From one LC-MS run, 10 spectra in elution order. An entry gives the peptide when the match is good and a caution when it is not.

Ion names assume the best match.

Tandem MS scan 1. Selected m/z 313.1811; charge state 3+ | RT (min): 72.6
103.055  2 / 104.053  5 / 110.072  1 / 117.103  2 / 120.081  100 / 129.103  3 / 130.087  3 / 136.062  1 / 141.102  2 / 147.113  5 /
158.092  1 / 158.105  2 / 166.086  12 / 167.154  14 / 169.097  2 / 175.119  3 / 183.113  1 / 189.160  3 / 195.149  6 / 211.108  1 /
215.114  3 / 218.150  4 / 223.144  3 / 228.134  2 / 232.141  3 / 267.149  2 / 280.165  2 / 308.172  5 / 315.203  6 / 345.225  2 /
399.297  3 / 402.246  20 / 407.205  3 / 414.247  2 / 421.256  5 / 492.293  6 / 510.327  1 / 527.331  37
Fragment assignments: {"147.11": "y1", "218.15": "y2", "315.20": "y3", "158.11": "y3^2", "308.17": "b2", "421.26": "b3", "492.29": "b4", "129.10": "y1-H2O", "130.09": "y1-NH3", "215.11": "y4-NH3^2", "104.05": "imm. M", "110.07": "imm. H"}
Likeliest peptide: [+57.0215]-LHLAMPAK
Estimated confidence: 0.45
Alternatives: LH[+57.0215]LAMPAK 0.30; another sequence or form 0.25
The peaks do not settle the modification site.
Observed mass: 936.521 Da

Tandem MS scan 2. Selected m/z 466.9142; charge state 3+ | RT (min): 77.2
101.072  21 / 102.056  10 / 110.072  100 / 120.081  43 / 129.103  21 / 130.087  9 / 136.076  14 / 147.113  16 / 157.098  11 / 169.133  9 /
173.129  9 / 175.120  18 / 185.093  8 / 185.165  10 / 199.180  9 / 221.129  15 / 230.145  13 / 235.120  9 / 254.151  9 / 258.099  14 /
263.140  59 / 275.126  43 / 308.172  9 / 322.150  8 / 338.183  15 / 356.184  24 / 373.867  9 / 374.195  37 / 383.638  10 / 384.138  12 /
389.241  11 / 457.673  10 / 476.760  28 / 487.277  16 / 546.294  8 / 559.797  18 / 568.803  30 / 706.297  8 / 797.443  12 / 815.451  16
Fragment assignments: {"263.14": "y2", "275.13": "b2", "374.20": "b3", "487.28": "b4", "308.17": "b5^2", "815.45": "b7", "476.76": "b8^2", "568.80": "b10^2", "356.18": "b3-H2O", "797.44": "b7-H2O", "559.80": "b10-H2O^2", "157.10": "internal PS-CO", "185.09": "internal PS", "235.12": "internal HP", "322.15": "internal HPS", "338.18": "internal TVH", "101.07": "imm. Q", "110.07": "imm. H", "120.08": "imm. F"}
Likeliest peptide: HHVLQTVHPSPF
Estimated confidence: 0.99
Modifications: none; Calculated mass: 1397.7204 Da; Backbone bonds with an ion: 7 of 11; Source protein: Uracil-DNA glycosylase (ung, Q8AYC6); Location: 256-267; Taxon: Gallus gallus; Observed mass: 1397.721 Da

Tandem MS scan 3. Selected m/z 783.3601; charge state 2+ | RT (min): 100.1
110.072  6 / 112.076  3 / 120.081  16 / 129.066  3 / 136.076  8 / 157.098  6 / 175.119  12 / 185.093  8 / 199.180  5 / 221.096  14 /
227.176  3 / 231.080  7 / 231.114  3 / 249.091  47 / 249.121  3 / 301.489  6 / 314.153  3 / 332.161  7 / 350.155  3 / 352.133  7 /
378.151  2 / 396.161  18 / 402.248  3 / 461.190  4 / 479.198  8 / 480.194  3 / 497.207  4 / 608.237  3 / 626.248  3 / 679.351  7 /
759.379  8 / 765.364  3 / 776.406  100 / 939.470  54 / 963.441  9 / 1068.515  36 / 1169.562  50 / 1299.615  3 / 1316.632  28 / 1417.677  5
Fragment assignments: {"175.12": "y1", "402.25": "y3", "679.35": "y5", "776.41": "y6", "939.47": "y7", "1068.52": "y8", "1169.56": "y9", "1316.63": "y10", "1417.68": "y11", "249.09": "b2", "396.16": "b3", "497.21": "b4", "626.25": "b5", "759.38": "y6-NH3", "1299.62": "y10-NH3", "185.09": "b2-CH4SO", "231.08": "b2-H2O", "332.16": "b3-CH4SO", "378.15": "b3-H2O", "479.20": "b4-H2O", "608.24": "b5-H2O", "221.10": "a2", "231.11": "internal TF-H2O", "249.12": "internal TF", "120.08": "imm. F", "136.08": "imm. Y"}
Likeliest peptide: M[+15.9949]TFTEYPYNNLR picked at isotope +1
Estimated confidence: 0.99
Modifications: oxidation on M1; Calculated mass: 1563.7028 Da; Backbone bonds with an ion: 9 of 11; Observed mass: 1564.706 Da (M+1 peak)

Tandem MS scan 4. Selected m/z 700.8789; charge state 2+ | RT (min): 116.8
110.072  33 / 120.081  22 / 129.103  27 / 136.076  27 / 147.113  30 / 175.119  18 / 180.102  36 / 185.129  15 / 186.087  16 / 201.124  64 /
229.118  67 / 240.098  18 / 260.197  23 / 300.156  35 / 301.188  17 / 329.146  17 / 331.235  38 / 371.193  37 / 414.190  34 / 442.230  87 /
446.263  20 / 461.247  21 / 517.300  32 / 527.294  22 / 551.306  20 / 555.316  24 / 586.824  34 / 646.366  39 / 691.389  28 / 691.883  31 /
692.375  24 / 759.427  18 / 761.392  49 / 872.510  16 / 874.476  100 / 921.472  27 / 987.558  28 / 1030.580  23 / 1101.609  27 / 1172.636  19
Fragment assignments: {"175.12": "y1", "461.25": "y4", "646.37": "y5", "761.39": "y6", "874.48": "y7", "987.56": "y8", "1101.61": "y9", "551.31": "y9^2", "1172.64": "y10", "586.82": "y10^2", "229.12": "b2", "300.16": "b3", "201.12": "a2", "185.13": "internal LA", "186.09": "internal AN"}
Likeliest peptide: DLANILDK[+57.0215]ATNR
Estimated confidence: 0.75
Alternatives: another sequence or form 0.25
Observed mass: 1399.743 Da

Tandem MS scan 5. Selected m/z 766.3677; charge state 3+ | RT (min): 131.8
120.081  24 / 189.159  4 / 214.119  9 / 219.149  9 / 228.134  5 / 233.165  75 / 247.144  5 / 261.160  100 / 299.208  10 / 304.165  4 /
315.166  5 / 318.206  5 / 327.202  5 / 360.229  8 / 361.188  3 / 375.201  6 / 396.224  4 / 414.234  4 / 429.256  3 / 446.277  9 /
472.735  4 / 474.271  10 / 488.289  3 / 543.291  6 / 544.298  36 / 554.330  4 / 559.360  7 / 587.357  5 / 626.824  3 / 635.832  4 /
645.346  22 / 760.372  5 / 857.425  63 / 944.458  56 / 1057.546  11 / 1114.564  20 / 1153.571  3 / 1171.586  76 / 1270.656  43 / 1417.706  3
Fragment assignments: none made
Likeliest peptide: no reliable match
Observed mass: 2296.081 Da

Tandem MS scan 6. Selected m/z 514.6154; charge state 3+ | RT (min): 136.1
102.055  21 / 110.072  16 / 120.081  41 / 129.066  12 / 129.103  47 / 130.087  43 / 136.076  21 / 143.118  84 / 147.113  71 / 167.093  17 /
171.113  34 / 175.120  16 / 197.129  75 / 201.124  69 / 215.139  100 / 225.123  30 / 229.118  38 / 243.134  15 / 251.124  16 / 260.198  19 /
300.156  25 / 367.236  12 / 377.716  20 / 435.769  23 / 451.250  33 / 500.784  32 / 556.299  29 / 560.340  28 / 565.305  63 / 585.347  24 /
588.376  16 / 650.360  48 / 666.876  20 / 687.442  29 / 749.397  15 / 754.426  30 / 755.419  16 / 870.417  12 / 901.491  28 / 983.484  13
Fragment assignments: {"147.11": "y1", "260.20": "y2", "560.34": "y6", "754.43": "y7", "377.72": "y7^2", "901.49": "y8", "451.25": "y8^2", "500.78": "y9^2", "565.31": "y10^2", "650.36": "y12^2", "243.13": "b2", "300.16": "b3", "129.10": "y1-H2O", "130.09": "y1-NH3", "556.30": "y10-H2O^2", "225.12": "b2-H2O", "102.06": "a1", "215.14": "a2", "129.07": "internal AG", "143.12": "internal LG-CO", "171.11": "internal LG", "201.12": "internal EV-CO", "229.12": "internal EV", "110.07": "imm. H", "120.08": "imm. F"}
Likeliest peptide: ELGLEVFH[+57.0215]AGTALK
Estimated confidence: 0.90
Modifications: carbamidomethylation on H8; Calculated mass: 1540.8249 Da; Backbone bonds with an ion: 9 of 13; Observed mass: 1540.824 Da

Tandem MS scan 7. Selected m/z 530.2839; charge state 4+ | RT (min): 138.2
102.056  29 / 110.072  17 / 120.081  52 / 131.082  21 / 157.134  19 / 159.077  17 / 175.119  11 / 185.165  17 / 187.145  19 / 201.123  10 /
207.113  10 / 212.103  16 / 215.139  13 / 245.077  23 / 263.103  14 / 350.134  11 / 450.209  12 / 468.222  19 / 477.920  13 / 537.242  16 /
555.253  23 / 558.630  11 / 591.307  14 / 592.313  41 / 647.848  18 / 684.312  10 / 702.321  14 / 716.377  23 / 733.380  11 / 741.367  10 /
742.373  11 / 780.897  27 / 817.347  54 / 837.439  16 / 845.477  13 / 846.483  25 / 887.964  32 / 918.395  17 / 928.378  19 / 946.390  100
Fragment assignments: {"175.12": "y1", "591.31": "y9^2", "647.85": "y10^2", "716.38": "y11^2", "477.92": "y11^3", "780.90": "y12^2", "837.44": "y13^2", "558.63": "y13^3", "887.96": "y14^2", "592.31": "y14^3", "159.08": "b2", "212.10": "b3-H2O", "131.08": "a2", "102.06": "imm. E", "110.07": "imm. H"}
Likeliest peptide: ASAITLEHLVHELNEERR picked at isotope +1
Estimated confidence: 0.90
Modifications: none; Calculated mass: 2116.1025 Da; Backbone bonds with an ion: 8 of 17; Source protein: Kinesin family member 15 (KIF15, A0A8V0Z5V9); Location: 1179-1196; Taxon: Gallus gallus; Observed mass: 2117.106 Da (M+1 peak)

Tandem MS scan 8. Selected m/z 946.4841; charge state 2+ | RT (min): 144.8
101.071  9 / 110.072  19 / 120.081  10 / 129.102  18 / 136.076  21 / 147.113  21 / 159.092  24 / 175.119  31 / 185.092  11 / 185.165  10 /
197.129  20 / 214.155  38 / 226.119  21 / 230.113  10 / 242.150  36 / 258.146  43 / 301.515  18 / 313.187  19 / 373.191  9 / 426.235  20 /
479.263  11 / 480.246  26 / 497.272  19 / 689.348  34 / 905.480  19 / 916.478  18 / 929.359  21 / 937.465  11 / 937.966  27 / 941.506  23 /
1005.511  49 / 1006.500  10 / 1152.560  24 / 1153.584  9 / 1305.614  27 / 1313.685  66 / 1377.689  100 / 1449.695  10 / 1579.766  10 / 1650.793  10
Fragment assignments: {"175.12": "y1", "1005.51": "y9", "1152.56": "y10", "1377.69": "y12", "689.35": "y12^2", "1579.77": "y14", "1650.79": "y15", "242.15": "b2", "313.19": "b3", "941.51": "y9-CH4SO", "1313.69": "y12-CH4SO", "497.27": "b5-H2O", "101.07": "a1", "214.16": "a2", "937.47": "precursor-H2O^2", "937.97": "precursor-NH3^2", "226.12": "internal PQ", "120.08": "imm. F"}
Likeliest peptide: QIATTPQFPDM[+15.9949]ILSASR
Estimated confidence: 0.85
Alternatives: another sequence or form 0.15
Modifications: oxidation on M11; Calculated mass: 1890.9509 Da; Backbone bonds with an ion: 6 of 16; Observed mass: 1890.954 Da

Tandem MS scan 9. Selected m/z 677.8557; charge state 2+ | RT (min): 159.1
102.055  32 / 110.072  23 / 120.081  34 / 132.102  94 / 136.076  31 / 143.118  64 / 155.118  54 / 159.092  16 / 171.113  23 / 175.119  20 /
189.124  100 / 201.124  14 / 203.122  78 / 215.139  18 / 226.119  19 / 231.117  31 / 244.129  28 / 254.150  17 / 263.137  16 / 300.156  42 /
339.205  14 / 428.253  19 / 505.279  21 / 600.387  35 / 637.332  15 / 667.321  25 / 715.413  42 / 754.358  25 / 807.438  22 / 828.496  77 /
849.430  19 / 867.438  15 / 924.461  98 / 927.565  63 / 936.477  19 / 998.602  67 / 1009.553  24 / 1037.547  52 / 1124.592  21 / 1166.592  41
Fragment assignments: {"132.10": "y1", "189.12": "y2", "1124.59": "y11", "231.12": "b2", "667.32": "b6", "754.36": "b7", "867.44": "b8", "924.46": "b9", "1037.55": "b10", "1166.59": "b11", "171.11": "y2-H2O", "300.16": "y3-H2O", "807.44": "y8-H2O", "849.43": "b8-H2O", "203.12": "a2", "1009.55": "a10", "201.12": "internal SL", "102.06": "imm. E", "110.07": "imm. H"}
Likeliest peptide: VMEGLHSLGIEGL
Estimated confidence: 0.99
Modifications: none; Calculated mass: 1353.6962 Da; Backbone bonds with an ion: 8 of 12; Source protein: UDP-glucose ceramide glucosyltransferase-like 1 (UGGT1, A0A8V1A016); Location: 397-409; Taxon: Gallus gallus; Observed mass: 1353.697 Da

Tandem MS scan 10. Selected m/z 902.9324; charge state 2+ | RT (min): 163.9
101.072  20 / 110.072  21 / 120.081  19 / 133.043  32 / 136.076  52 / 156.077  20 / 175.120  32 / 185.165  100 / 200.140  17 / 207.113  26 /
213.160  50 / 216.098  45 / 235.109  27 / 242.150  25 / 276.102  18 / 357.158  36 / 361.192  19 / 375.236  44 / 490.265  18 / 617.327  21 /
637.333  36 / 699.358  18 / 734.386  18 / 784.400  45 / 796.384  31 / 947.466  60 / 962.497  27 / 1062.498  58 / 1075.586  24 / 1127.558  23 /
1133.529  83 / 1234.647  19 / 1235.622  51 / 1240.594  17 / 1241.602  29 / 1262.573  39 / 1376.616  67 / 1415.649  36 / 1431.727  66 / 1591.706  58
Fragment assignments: {"175.12": "y1", "375.24": "y3", "490.27": "y4", "637.33": "y5", "784.40": "y6", "947.47": "y7", "1062.50": "y8", "1133.53": "y9", "1262.57": "y10", "1376.62": "y11", "1591.71": "y13", "213.16": "b2", "185.17": "a2", "216.10": "internal SQ", "101.07": "imm. Q", "120.08": "imm. F", "136.08": "imm. Y"}
Likeliest peptide: VISQNEADYFFDSLR picked at isotope +1
Estimated confidence: 0.99
Modifications: none; Calculated mass: 1802.8475 Da; Backbone bonds with an ion: 11 of 14; Source protein: Myosin VIIB (MYO7B, A0A8V0ZXA1); Location: 1899-1913; Taxon: Gallus gallus; Observed mass: 1803.850 Da (M+1 peak)

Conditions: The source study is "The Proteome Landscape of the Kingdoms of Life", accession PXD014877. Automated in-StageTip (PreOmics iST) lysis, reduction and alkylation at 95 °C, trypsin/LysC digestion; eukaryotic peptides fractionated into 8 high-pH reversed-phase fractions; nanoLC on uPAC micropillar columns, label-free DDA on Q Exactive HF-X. The peptides result from digestion with trypsin. For these spectra the fragmentation method was HCD.